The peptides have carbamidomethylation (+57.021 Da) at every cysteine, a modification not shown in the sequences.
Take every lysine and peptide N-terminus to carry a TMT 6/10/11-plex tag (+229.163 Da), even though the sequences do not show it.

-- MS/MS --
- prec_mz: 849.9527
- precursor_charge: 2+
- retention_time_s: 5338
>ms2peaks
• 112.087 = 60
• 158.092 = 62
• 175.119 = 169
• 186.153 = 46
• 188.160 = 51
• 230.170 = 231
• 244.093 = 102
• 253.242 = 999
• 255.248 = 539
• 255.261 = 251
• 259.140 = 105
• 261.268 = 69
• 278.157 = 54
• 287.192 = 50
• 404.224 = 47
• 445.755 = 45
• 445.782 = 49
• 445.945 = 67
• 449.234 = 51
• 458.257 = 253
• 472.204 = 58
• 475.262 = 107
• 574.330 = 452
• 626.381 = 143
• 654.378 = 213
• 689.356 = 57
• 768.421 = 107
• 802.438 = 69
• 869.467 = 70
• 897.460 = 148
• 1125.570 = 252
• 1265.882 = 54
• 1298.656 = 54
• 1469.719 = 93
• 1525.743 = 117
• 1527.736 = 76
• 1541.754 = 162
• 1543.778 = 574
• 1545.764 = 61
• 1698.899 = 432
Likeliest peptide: GGGGPVNEIDVAGATR
Match confidence: 0.99
Chemical formula: C68[13C]4H120N21[15N]O25
Explained intensity: 48%
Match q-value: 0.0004
Measured neutral mass: 1697.891 Da
Stretches of unproven order: P5-V6, G13-T15
Identified fragments: 112.087 imm(R-NH3), 158.092 y(1)-NH3, 175.119 y(1), 230.170 whole tag, 259.140 y(2)-NH3, 287.192 b(1), 404.224 y(4), 458.257 b(4), 472.204 int. NEID, 475.262 y(5), 574.330 y(6), 626.381 a(6), 654.378 b(6), 689.356 y(7), 768.421 b(7), 802.438 y(8), 869.467 a(8), 897.460 b(8), 1125.570 b(10), 1298.656 y(13), 1698.899 prec

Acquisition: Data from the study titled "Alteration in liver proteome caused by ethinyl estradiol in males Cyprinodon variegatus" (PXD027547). The sample was obtained from Cyprinodon variegatus. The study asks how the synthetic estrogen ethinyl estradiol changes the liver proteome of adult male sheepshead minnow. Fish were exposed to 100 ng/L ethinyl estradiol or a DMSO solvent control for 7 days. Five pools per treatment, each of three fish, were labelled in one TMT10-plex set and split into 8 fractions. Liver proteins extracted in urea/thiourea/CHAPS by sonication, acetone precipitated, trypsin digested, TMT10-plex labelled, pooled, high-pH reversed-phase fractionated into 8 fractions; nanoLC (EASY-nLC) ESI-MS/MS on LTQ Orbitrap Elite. Recorded for this sample: run type: fraction series; material: liver; sex: male; TMT mix: 5 ethinyl estradiol 100 ng/L pools and 5 solvent control (DMSO) pools; time: 7 days exposure. Enzymatic digestion was performed using trypsin. The data come from LTQ Orbitrap Elite.